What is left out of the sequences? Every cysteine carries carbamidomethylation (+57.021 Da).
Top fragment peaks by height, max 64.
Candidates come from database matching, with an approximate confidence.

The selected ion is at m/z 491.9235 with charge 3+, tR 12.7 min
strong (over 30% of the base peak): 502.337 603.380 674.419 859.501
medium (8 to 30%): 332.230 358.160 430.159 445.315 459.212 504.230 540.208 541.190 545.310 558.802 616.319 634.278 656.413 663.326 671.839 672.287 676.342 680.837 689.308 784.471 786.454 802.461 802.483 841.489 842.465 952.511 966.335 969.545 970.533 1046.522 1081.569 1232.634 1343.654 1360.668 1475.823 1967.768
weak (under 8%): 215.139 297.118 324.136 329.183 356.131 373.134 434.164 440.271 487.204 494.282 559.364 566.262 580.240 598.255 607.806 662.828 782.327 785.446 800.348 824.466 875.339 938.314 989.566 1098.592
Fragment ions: 215.139 (a2) | 329.183 (int TGLG) | 332.230 (y3) | 358.160 (b3) | 373.134 (int DEQ) | 430.159 (int DEQG) | 445.315 (y4) | 459.212 (a4) | 487.204 (b4) | 494.282 (y10^2+) | 502.337 (y5) | 558.802 (y11^2+) | 603.380 (y6) | 607.806 (y12-NH3^2+) | 616.319 (y12^2+) | 656.413 (y7-H2O) | 671.839 (y13-H2O^2+) | 672.287 (b6) | 674.419 (y7) | 680.837 (y13^2+) | 782.327 (b7-H2O) | 784.471 (y8-H2O) | 785.446 (y8-NH3) | 800.348 (b7) | 802.483 (y8) | 841.489 (y9-H2O) | 842.465 (y9-NH3) | 859.501 (y9) | 969.545 (y10-H2O) | 970.533 (y10-NH3) | 1098.592 (y11-H2O) | 1343.654 (y13-NH3) | 1360.668 (y13)
Candidate: LEDEQGQATGLGKK (prob. 0.99)
PTMs: none
Chemical formula: C61H104N18O24
Mass error: +1.1 ppm
Backbone bonds with an ion: 11 of 13

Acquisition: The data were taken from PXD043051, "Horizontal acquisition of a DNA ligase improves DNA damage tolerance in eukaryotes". Taxonomy: Adineta vaga. The sample: material: whole animal soluble protein extract. The peptides come from proteins digested with trypsin. The instrument used was timsTOF Pro.